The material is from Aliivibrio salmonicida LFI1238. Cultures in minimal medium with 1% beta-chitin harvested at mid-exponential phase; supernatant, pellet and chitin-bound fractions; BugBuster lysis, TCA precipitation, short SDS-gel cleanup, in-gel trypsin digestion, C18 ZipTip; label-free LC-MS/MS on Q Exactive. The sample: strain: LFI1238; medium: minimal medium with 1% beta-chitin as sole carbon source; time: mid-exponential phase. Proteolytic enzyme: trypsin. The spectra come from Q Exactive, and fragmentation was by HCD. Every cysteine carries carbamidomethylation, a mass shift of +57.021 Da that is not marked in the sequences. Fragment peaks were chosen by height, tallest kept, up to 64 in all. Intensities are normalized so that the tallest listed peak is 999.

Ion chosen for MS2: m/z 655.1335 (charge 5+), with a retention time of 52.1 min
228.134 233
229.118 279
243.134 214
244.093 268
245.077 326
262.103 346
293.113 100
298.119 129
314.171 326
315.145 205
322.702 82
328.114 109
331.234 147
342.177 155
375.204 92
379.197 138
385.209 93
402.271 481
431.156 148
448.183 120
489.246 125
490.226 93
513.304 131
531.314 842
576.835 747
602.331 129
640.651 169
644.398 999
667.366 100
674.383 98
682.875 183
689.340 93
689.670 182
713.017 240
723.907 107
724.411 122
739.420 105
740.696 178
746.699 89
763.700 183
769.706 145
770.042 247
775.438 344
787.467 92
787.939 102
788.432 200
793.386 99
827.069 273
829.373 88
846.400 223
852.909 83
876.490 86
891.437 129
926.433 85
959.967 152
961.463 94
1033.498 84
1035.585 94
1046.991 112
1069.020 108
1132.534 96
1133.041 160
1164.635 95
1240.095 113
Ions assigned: y3 (331.23), y4 (402.27), y5 (531.31), y6 (644.40), y6^2 (322.70), y7 (775.44), y8 (876.49), b3 (379.20), b14^2 (891.44), b15^2 (959.97), b16^2 (1033.50), b16^3 (689.34), b17^2 (1069.02), b17^3 (713.02), b18^3 (746.70), y5-H2O (513.30), b4-H2O (490.23), b21-H2O^2 (1240.10), int LEA (314.17), int EALA (385.21), b16^3+i (689.67)
Suggested sequence: SKYELEQYRQELVDHFATSATMLEALAK, highly likely, 90%
PTMs: none
Chemical formula: C145H227N37O47S
Theoretical neutral mass: 3270.6231 Da
Explained intensity: 41%
Cleavages seen: 12 of 27
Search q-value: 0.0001
Protein match: Z-ring associated protein G (VSAL_I2666, B6ELY7)
Location: 41-68
Protein's organism: Aliivibrio salmonicida
Residues whose order the peaks leave open: S1-Y3, E4-D14, S19-A20, L26-K28